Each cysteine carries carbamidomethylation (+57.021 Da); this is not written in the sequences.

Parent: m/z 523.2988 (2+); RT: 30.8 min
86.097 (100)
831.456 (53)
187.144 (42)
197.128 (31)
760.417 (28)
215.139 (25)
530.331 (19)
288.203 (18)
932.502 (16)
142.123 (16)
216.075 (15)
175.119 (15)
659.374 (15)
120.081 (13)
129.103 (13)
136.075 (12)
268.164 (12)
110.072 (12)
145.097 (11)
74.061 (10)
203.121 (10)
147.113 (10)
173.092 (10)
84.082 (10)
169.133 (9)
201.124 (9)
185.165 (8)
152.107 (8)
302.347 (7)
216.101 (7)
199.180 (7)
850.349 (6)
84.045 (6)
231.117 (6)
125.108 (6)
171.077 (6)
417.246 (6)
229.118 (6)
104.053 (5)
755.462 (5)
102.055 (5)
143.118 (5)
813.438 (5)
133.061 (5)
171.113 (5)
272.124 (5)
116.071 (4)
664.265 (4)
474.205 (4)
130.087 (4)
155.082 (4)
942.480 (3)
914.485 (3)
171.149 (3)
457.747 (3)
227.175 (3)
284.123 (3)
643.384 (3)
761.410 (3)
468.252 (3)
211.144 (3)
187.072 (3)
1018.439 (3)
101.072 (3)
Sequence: LTATEIELR
How sure: 0.99
PTMs: none; Formula: C45H80N12O16; Mass error: +1.5 ppm; Bond coverage: 8 of 8; From protein: Chromosome segregation protein SMC/ coiled-coil protein (QR46_4675, A0A132NNJ6); Residues: 329-337; Taxon: Giardia duodenalis; Precursor neutral mass: 1044.583 Da; Stretches of unproven order: none
Fragment ions:
ion	m/z
T immonium	74.061
E-H2O immonium	84.045
L/I immonium	86.097
E immonium	102.055
TA-CO internal	145.097
TA-H2O internal	155.082
TA internal	173.092
y1	175.119
a2	187.144
b2-H2O	197.128
b2	215.139
b3-H2O	268.164
y2	288.203
y3	417.246
y8-H2O++	457.747
y4	530.331
y5	659.374
y6	760.417
y7-H2O	813.438
y7	831.456
y8-H2O	914.485
y8	932.502

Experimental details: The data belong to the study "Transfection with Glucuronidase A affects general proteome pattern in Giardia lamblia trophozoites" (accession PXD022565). Sample origin: Giardia duodenalis assemblage B. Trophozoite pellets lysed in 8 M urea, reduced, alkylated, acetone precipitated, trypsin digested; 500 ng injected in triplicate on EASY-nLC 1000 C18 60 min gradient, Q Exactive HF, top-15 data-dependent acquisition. Experimental condition: strain: WBC6; material: trophozoites; genotype: wild type (untransfected); medium: modified TYI-S-33. Proteins were proteolysed with trypsin. Peptides were fragmented with HCD and the spectra were recorded on Q Exactive HF.